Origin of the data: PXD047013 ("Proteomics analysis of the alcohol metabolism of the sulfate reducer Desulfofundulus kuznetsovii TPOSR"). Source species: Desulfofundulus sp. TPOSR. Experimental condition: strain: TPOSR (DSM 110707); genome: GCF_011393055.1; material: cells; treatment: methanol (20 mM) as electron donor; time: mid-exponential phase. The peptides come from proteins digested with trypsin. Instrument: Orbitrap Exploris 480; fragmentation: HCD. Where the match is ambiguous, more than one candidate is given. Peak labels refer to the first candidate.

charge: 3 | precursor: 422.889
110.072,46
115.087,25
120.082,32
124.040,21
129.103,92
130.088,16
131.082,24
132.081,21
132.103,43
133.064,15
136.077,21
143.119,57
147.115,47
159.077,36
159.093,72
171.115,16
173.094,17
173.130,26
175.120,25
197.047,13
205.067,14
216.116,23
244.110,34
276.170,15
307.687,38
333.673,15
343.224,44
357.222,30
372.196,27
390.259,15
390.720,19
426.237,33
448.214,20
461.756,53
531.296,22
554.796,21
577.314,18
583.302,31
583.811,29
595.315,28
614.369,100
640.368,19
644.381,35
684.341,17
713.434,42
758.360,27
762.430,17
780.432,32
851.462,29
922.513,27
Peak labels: 147.115 (y1 +K), 595.315 (y5), 780.432 (y7 +GK), 390.720 (y7^2+), 851.462 (y8 +A), 426.237 (y8^2+), 922.513 (y9 +A), 461.756 (y9^2+), 554.796 (y10^2+ +W), 583.302 (y11^2+ +G), 159.077 (b2 +TG), 129.103 (y1-H2O), 130.088 (y1-NH3), 216.116 (y4-NH3^2+), 762.430 (y7-H2O), 131.082 (a2), 120.082 (imm(F)), 159.093 (imm(W))
Best match: TGWAAGKFTAEK
Conf.: 0.99
Alternative assignments: none
Explained intensity: 41% | Backbone bonds with an ion: 7 of 11 | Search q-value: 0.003 | Neutral mass: 1265.645 Da | Specificity: one end was not made by the enzyme | Order not fixed by the main ion series: G6-K7, F8-E11